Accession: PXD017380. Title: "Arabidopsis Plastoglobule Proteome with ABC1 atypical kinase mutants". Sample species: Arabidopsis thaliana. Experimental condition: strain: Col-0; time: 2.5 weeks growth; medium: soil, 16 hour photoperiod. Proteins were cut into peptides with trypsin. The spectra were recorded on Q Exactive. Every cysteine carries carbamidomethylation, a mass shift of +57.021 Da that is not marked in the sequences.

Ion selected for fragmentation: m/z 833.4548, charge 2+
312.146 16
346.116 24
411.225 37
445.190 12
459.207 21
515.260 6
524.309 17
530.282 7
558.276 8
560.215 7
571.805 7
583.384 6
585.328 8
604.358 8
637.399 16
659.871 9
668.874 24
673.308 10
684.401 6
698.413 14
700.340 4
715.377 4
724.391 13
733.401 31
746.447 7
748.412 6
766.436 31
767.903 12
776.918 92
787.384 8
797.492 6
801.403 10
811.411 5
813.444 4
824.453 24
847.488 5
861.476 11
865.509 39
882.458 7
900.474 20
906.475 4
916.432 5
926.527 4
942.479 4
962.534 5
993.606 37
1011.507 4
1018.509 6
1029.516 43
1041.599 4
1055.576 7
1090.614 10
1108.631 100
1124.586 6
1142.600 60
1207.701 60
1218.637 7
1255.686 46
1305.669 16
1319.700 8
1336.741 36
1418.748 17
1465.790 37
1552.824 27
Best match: ISEEVDKVELLYTK
Confidence: secure
Modified residues: none
Chemical formula: C75H124N16O26
Mass error: +4.7 ppm
Backbone bonds with an ion: 12 of 13
Observed mass: 1664.895 Da
Stretches of unproven order: T13-K14
Peak annotations: 411.225 is y(3)+, 524.309 is y(4)+, 637.399 is y(5)+, 766.436 is y(6)+, 865.509 is y(7)+, 993.606 is y(8)+, 1108.631 is y(9)+, 1207.701 is y(10)+, 604.358 is y(10)++, 1336.741 is y(11)+, 668.874 is y(11)++, 1465.790 is y(12)+, 733.401 is y(12)++, 1552.824 is y(13)+, 776.918 is y(13)++, 459.207 is b(4)+, 558.276 is b(5)+, 673.308 is b(6)+, 801.403 is b(7)+, 900.474 is b(8)+, 1029.516 is b(9)+, 515.260 is b(9)++, 1142.600 is b(10)+, 571.805 is b(10)++, 1255.686 is b(11)+, 1418.748 is b(12)+, 847.488 is y(7)-H2O+, 1090.614 is y(9)-H2O+, 1319.700 is y(11)-NH3+, 659.871 is y(11)-H2O++, 724.391 is y(12)-H2O++, 767.903 is y(13)-H2O++, 882.458 is b(8)-H2O+, 1011.507 is b(9)-H2O+, 1124.586 is b(10)-H2O+, 530.282 is a(5)+, 824.453 is precursor-H2O++